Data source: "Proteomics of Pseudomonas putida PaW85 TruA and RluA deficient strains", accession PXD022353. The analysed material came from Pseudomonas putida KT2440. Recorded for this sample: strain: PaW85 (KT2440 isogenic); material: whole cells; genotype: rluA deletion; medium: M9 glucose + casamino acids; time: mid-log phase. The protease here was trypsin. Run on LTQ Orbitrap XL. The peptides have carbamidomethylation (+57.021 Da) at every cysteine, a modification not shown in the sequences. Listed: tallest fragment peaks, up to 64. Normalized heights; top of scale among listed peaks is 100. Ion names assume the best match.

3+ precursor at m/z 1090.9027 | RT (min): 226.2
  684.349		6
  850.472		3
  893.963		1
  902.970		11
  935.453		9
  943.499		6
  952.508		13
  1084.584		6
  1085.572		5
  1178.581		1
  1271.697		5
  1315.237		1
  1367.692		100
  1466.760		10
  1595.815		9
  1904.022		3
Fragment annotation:
* 850.47 = y7
* 1084.58 = y9 +AY
* 1367.69 = y12 +PAD
* 684.35 = y12++
* 1466.76 = y13 +V
* 1595.82 = y14 +E
* 935.45 = b9
* 1178.58 = b11 +KD
* 902.97 = b17++
* 1904.02 = b18 +V
* 952.51 = b18++
* 893.96 = b17-H2O++
* 943.50 = b18-H2O++
* 1085.57 = b21-NH3++
Best match: SSAASFRVEKDLLGTLEVPADAYYGIQTLR, 60%; alternatively another sequence or form, 40%
Observed mass: 3269.686 Da